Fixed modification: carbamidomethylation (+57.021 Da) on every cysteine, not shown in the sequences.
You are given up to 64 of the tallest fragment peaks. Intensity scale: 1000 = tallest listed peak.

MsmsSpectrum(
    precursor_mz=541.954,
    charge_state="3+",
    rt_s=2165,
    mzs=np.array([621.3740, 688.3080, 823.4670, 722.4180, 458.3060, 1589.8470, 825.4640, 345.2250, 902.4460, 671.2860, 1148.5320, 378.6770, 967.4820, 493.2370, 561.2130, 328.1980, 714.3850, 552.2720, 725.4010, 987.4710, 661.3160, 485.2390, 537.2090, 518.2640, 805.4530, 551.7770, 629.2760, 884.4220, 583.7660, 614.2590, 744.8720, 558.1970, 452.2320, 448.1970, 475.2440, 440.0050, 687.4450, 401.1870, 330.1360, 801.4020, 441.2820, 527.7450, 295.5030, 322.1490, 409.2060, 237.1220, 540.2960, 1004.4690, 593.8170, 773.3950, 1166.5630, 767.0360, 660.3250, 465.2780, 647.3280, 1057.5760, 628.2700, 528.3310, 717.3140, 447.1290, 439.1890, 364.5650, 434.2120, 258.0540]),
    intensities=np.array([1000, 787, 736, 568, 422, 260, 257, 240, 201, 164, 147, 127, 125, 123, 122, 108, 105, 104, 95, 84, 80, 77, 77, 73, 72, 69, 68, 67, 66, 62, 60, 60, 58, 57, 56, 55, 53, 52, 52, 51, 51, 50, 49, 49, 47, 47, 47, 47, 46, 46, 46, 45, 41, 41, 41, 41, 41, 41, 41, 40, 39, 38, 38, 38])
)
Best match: KLCDNGITTYIIGR
Reliability: 90%
PTMs: only the fixed ones
Formula: C70H118N20O22S
Calculated monoisotopic mass: 1622.8450 Da
Share of listed intensity explained: 61%
Bonds covered: 6 of 13
Order not shown by the fragments: K1-G6, I12-R14
Annotated peaks: 328.1980 = y3-NH3; 345.2250 = y3; 441.2820 = y4-NH3; 447.1290 = int. CDNG; 458.3060 = y4; 493.2370 = b9-H2O 2+; 614.2590 = b5-NH3; 621.3740 = y5; 671.2860 = b6-NH3; 688.3080 = b6; 722.4180 = y6; 773.3950 = a7; 801.4020 = b7; 805.4530 = y7-H2O; 823.4670 = y7; 884.4220 = b8-H2O; 902.4460 = b8; 1148.5320 = b10-H2O; 1166.5630 = b10

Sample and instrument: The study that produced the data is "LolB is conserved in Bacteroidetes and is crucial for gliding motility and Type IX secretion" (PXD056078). The biological material was derived from Flavobacterium johnsoniae. Digestion was done with trypsin. Spectra from timsTOF Pro.